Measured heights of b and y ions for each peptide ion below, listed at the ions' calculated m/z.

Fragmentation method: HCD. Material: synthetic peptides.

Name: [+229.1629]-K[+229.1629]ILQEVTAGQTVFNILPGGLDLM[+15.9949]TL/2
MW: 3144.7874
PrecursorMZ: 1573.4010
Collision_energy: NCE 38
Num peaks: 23
380.185 14 y3
493.269 7 y4
587.428 84 b1
700.512 57 b2
813.596 49 b3
835.423 4 y8
864.027 25 b12^2
932.476 100 y9
937.561 24 b13^2
941.655 47 b4
994.583 30 b14^2
1045.560 12 y10
1051.125 9 b15^2
1070.697 82 b5
1169.766 56 b6
1270.813 43 b7
1341.851 27 b8
1398.872 18 b9
1526.931 17 b10
1627.978 8 b11
1727.047 5 b12
1874.115 3 b13
1988.158 7 b14

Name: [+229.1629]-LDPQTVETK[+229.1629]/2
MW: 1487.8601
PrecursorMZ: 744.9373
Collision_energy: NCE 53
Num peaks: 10
343.254 54 b1
376.276 23 y1
458.281 100 b2
477.323 16 y2
555.334 3 b3
606.366 6 y3
683.393 7 b4
705.434 3 y4
784.440 1 b5
806.482 1 y5

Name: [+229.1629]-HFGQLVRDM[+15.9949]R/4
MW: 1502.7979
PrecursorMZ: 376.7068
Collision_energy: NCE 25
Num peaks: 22
175.119 4 y1
184.118 37 b1^2
257.652 9 b2^2
286.163 17 b3^2
297.145 1 y4^2
322.154 24 y2
346.679 7 y5^2
350.192 19 b4^2
356.549 1 b7^3
367.229 100 b1
379.866 9 y9^3
394.891 18 b8^3
403.221 15 y6^2
406.734 6 b5^2
437.181 2 y3
443.903 1 b9^3
467.250 15 y7^2
495.761 47 y8^2
514.298 2 b2
569.295 10 y9^2
571.319 7 b3
699.378 4 b4

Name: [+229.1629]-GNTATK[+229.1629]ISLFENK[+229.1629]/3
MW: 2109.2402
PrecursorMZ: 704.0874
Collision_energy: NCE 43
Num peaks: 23
287.192 45 b1
376.276 100 y1
401.235 48 b2
490.319 91 y2
516.316 93 b6^2
572.858 43 b7^2
573.319 52 b4
616.374 78 b8^2
619.361 51 y3
672.916 34 b9^2
674.367 40 b5
718.948 9 y8^2
746.450 17 b10^2
766.430 53 y4
769.471 5 y9^2
804.990 5 y10^2
810.972 15 b11^2
855.514 5 y11^2
867.993 8 b12^2
879.514 22 y5
966.546 50 y6
1031.625 12 b6
1079.630 17 y7

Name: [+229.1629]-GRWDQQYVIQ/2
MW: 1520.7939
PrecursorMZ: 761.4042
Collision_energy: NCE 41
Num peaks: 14
147.076 43 y1
260.160 7 y2
287.192 3 b1
436.732 25 b5^2
443.293 10 b2
500.762 100 b6^2
582.293 42 b7^2
629.372 3 b3
631.828 11 b8^2
744.399 56 b4
872.458 29 b5
1000.516 35 b6
1163.579 20 b7
1262.648 5 b8

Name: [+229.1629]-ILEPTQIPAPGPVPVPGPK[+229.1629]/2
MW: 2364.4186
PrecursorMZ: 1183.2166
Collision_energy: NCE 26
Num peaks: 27
343.254 6 b1
456.338 6 b2
473.328 7 y2
530.350 1 y3
585.381 31 b3
587.363 3 y10^2
627.403 100 y4
671.408 4 y12^2
727.950 2 y13^2
783.481 3 b5
823.524 36 y6
891.030 9 y16^2
911.540 15 b6
1012.093 1 y18^2
1019.645 3 y8
1024.624 67 b7
1076.667 1 y9
1121.677 1 b8
1173.719 23 y10
1192.714 22 b9
1244.756 1 y11
1341.809 31 y12
1346.788 1 b11
1454.893 1 y13
1542.909 6 b13
1739.031 5 b15
1781.052 1 y16

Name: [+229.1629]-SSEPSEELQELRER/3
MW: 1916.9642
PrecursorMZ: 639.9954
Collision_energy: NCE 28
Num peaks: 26
175.119 94 y1
287.177 74 y4^2
304.162 22 y2
317.202 11 b1
351.698 9 y5^2
404.234 7 b2
460.263 3 y3
472.270 88 y7^2
533.277 100 b3
536.791 70 y8^2
573.347 6 y4
601.312 5 y9^2
630.330 24 b4
644.828 4 y10^2
693.355 88 y11^2
702.389 5 y5
717.362 12 b5
757.876 5 y12^2
801.392 12 y13^2
807.912 11 b12^2
830.448 4 y6
846.404 26 b6
872.434 57 b13^2
975.447 33 b7
1088.531 5 b8
1345.632 3 b10

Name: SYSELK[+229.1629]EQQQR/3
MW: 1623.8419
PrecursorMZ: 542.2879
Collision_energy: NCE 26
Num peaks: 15
175.119 4 y1
251.103 15 b2
303.178 3 y2
338.135 3 b3
431.236 8 y3
467.177 2 b4
469.263 3 b6^2
523.301 20 y6^2
533.785 4 b7^2
559.295 7 y4
579.843 18 y7^2
597.814 1 b8^2
644.365 15 y8^2
687.881 100 y9^2
769.412 1 y10^2

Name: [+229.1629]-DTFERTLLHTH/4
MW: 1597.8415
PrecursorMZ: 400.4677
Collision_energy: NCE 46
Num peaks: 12
156.077 100 y1
197.595 10 y3^2
257.124 39 y2
345.197 68 b1
394.183 7 y3
439.732 47 b5^2
446.245 39 b2
490.256 12 b6^2
507.267 3 y4
546.798 3 b7^2
593.313 16 b3
722.356 16 b4

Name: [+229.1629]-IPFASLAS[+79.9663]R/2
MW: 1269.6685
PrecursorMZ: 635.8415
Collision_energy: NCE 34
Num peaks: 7
175.119 7 y1
343.254 100 b1
658.413 5 b4
745.445 9 b5
858.529 6 b6
928.429 3 y8
929.566 2 b7

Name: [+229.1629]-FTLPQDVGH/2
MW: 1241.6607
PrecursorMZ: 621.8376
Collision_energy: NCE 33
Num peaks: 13
156.077 93 y1
213.098 83 y2
214.100 2 y4^2
312.167 22 y3
377.239 9 b1
427.194 8 y4
478.286 30 b2
591.370 100 b3
652.305 14 y6
816.482 11 b5
931.509 92 b6
1030.577 23 b7
1087.599 40 b8

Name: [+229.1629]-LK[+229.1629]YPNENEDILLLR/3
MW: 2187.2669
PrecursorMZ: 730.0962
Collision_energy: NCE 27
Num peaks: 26
175.119 43 y1
288.203 5 y2
343.254 9 b1
350.760 17 b2^2
401.287 4 y3
432.291 67 b3^2
480.818 4 b4^2
514.371 4 y4
537.839 18 b5^2
602.361 37 b6^2
627.455 52 y5
659.382 13 b7^2
663.357 10 y11^2
723.903 17 b8^2
742.482 9 y6
744.888 3 y12^2
781.417 100 b9^2
837.959 23 b10^2
871.525 4 y7
894.501 34 b11^2
923.517 9 y13^2
951.043 16 b12^2
985.568 9 y8
1007.585 10 b13^2
1114.610 3 y9
1228.653 3 y10

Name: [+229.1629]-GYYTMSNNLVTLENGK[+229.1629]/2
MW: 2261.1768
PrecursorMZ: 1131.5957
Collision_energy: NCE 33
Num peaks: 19
287.192 22 b1
376.276 58 y1
433.297 46 y2
450.255 35 b2
547.340 66 y3
613.318 59 b3
676.383 57 y4
714.366 85 b4
789.467 45 y5
845.406 50 b5
890.514 100 y6
932.439 25 b6
989.583 40 y7
1046.481 23 b7
1160.524 49 b8
1216.710 26 y9
1273.608 62 b9
1372.677 40 b10
1417.785 36 y11

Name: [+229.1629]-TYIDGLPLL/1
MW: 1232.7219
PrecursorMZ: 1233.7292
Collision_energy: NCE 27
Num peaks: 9
331.218 3 b1
342.239 4 y3
494.281 5 b2
607.365 10 b3
722.392 34 b4
779.414 19 b5
892.498 100 b6
989.551 3 b7
1102.635 10 b8